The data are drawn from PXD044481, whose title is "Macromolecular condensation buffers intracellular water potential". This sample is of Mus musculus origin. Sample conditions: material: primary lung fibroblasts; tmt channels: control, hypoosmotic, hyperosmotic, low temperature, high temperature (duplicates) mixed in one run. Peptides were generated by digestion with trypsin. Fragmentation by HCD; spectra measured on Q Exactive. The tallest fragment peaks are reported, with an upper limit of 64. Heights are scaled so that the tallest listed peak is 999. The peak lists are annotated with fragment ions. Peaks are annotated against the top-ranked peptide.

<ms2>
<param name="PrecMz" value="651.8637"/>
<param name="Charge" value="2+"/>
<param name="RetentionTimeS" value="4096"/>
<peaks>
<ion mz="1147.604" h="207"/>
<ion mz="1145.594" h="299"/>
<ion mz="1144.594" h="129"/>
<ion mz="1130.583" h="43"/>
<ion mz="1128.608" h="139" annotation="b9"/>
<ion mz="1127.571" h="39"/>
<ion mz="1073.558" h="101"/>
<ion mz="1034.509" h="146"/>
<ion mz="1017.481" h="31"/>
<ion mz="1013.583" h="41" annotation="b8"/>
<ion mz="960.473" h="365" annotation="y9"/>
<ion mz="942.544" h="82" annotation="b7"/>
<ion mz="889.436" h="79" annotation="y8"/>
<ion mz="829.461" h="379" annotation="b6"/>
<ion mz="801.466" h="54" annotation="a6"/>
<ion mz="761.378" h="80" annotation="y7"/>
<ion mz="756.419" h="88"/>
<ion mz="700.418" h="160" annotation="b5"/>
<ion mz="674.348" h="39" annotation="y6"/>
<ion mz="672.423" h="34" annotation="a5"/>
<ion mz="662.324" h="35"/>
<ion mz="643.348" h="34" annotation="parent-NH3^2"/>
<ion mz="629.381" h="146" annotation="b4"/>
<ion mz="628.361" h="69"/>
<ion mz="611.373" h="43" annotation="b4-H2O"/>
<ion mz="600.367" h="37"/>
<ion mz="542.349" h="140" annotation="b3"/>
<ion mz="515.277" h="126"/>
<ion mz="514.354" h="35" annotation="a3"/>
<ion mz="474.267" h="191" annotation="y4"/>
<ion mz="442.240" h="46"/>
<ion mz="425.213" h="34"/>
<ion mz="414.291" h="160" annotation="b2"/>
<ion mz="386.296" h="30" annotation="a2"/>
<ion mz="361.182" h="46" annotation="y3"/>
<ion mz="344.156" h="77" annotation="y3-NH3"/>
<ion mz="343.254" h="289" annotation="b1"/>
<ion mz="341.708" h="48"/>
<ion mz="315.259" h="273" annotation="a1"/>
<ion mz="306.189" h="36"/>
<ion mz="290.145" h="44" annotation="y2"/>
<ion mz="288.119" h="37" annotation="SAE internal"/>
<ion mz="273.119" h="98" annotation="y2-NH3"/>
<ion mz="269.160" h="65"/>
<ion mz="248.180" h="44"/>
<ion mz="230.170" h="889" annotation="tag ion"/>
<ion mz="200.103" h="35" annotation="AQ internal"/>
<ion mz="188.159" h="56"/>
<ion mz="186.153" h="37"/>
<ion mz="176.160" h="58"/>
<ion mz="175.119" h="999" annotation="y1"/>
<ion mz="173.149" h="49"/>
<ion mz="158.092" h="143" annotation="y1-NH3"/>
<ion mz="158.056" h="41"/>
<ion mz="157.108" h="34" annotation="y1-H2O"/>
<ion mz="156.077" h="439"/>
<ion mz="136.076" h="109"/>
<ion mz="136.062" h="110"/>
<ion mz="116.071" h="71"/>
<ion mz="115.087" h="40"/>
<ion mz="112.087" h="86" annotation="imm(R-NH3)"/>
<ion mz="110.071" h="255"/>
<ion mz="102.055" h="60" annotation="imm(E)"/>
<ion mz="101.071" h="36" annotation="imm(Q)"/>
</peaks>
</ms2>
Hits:
1. [+229.1629]-IAQSAELADR, probability 99%
Modifications: a TMT 6/10/11-plex tag on the N-terminus | Calculated monoisotopic mass: 1301.7142 Da | Precursor mass error: -1.1 ppm | Share of listed intensity explained: 65% | Precursor neutral mass: 1301.713 Da | Order not fixed by the main ion series: none